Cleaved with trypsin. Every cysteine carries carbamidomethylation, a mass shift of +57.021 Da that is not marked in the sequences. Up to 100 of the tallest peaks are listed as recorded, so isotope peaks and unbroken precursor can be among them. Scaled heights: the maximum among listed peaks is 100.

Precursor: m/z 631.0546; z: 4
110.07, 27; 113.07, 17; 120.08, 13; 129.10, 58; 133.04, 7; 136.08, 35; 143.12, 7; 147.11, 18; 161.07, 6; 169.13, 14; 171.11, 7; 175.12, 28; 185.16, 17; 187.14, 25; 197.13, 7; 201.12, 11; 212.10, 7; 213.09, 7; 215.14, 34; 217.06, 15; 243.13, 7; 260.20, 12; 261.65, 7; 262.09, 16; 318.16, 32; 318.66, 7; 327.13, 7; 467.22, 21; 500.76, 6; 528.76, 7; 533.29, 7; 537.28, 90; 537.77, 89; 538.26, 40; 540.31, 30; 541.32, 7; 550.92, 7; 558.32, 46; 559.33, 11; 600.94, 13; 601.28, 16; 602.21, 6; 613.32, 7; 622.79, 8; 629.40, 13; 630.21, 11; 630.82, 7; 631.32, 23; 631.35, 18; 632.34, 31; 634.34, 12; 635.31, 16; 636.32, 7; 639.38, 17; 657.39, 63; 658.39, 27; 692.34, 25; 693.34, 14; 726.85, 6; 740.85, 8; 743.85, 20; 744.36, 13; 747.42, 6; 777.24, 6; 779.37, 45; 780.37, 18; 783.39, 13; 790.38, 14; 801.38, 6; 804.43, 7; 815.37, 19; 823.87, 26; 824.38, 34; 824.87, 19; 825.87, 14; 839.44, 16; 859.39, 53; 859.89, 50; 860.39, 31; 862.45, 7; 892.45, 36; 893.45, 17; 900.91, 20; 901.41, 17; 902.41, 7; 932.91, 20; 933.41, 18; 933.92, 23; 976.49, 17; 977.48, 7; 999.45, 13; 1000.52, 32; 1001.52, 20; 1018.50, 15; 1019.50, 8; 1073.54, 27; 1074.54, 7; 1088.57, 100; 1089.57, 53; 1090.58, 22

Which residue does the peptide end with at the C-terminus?
Arginine (R)

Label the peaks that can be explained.
H immonium at 110.07, C(cam) immonium at 133.04, Y immonium at 136.08, int LG-CO at 143.12, int PV-CO at 169.13, int LG at 171.11, y1+ at 175.12, int PV at 197.13, int LS at 201.12, int CT at 262.09, y5++ at 318.16, y5++ isotope at 318.66, y3+ at 467.22, y4+ at 538.26, b6-H2O+ at 540.31, b6-H2O+ isotope at 541.32, b6+ at 558.32, b6+ isotope at 559.33, y11++ at 613.32, a7+ at 629.40, y5+ at 635.31, y5+ isotope at 636.32, b7-H2O+ at 639.38, b7+ at 657.39, b7+ isotope at 658.39, y6+ at 692.34, y6+ isotope at 693.34, y13++ at 743.85, y13++ isotope at 744.36, y7+ at 779.37, y7+ isotope at 780.37, b8+ at 804.43, y14++ at 823.87, y14++ isotope at 824.38, y14++ 2nd isotope at 824.87, y15++ at 859.39, y15++ isotope at 859.89, y15++ 2nd isotope at 860.39, y8+ at 892.45, y8+ isotope at 893.45, y16-CH4SO++ at 900.91, y16-CH4SO++ isotope at 901.41, y16++ at 932.91, y16++ isotope at 933.41, y16++ 2nd isotope at 933.92, y10+ at 1088.57, y10+ isotope at 1089.57, y10+ 2nd isotope at 1090.58

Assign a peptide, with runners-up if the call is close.
1. KLGATSVM(+15.99)ACCTHPVLSGPAYER (0.99)